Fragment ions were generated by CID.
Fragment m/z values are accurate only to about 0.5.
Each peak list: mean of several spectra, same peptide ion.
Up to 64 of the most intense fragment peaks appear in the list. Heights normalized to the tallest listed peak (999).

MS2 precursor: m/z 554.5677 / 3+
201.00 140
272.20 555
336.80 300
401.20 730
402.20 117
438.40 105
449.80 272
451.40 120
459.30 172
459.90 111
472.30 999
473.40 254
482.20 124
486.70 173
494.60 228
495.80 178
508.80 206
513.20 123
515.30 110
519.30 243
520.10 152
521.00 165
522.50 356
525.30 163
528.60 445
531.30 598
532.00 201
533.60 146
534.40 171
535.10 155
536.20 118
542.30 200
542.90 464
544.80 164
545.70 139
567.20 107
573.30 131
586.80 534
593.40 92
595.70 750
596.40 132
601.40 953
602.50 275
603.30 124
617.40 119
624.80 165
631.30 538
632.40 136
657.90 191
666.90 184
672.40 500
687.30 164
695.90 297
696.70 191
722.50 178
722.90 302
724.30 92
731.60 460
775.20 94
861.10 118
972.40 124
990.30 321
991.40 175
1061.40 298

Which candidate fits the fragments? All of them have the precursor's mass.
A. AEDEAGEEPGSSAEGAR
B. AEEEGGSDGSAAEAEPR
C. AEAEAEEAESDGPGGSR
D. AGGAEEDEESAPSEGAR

(B)
b and y ions with a match: 4 for A, 15 for B, 13 for C and 3 for D.

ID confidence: 99%
Assigned peaks: 272.20 is y2+, 401.20 is y3+, 472.30 is y4+, 601.40 is y5+, 672.40 is y6+, 336.80 is y6++, 666.90 is y14++, 731.60 is y15++, 459.30 is b4+, 573.30 is b6+, 775.20 is b8+, 990.30 is b11+, 1061.40 is b12+, 531.30 is b12++, 595.70 is b13++, 631.30 is b14++, 695.90 is b15++, 451.40 is b10-H2O++, 972.40 is b11-H2O+, 486.70 is b11-H2O++, 522.50 is b12-H2O++, 586.80 is b13-H2O++, 402.20 is y3+ isotope, 473.40 is y4+ isotope, 991.40 is b11+ isotope